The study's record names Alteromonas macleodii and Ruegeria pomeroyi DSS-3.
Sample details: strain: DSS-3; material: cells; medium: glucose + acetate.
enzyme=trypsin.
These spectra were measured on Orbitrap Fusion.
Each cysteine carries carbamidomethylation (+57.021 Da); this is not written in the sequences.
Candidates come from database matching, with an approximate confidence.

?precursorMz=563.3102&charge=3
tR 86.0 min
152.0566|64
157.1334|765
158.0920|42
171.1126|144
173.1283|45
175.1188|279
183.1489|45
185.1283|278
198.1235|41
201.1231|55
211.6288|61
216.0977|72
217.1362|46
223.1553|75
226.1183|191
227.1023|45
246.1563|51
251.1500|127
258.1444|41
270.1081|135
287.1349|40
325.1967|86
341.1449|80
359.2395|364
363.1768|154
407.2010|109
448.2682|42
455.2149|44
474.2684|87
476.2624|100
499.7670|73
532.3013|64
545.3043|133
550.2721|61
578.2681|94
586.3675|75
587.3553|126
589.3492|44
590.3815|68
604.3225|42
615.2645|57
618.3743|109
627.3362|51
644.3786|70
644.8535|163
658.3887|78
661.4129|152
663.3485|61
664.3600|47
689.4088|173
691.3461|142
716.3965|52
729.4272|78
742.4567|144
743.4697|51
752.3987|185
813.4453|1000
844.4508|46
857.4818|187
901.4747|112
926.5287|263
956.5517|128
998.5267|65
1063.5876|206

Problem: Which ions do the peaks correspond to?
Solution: 175.1188 -> y1 | 246.1563 -> y2 | 359.2395 -> y3 | 474.2684 -> y4 | 587.3553 -> y5 | 716.3965 -> y6 | 813.4453 -> y7 | 926.5287 -> y8 | 1063.5876 -> y9 | 532.3013 -> y9++ | 644.8535 -> y11++ | 752.3987 -> y14++ | 185.1283 -> b2 | 158.0920 -> y1-NH3 | 157.1334 -> a2 | 173.1283 -> LS-CO internal | 198.1235 -> PQ-CO internal | 201.1231 -> LS internal | 216.0977 -> SGA internal | 223.1553 -> HL-CO internal | 226.1183 -> PQ internal | 227.1023 -> PE internal | 251.1500 -> HL internal | 258.1444 -> LSG internal | 363.1768 -> PQH internal | 455.2149 -> PELD internal | 476.2624 -> PQHL internal

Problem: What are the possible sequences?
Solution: ALSGAPQHLPELDLAR - very strong

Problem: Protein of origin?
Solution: Uncharacterized protein (SPOA0123, Q5LLA3, Ruegeria pomeroyi), residues 501 to 516.

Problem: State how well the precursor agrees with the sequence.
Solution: The expected m/z is 563.3090, making the error +2.0 ppm.

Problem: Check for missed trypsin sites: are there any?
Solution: Zero missed sites.

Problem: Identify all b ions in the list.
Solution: b2.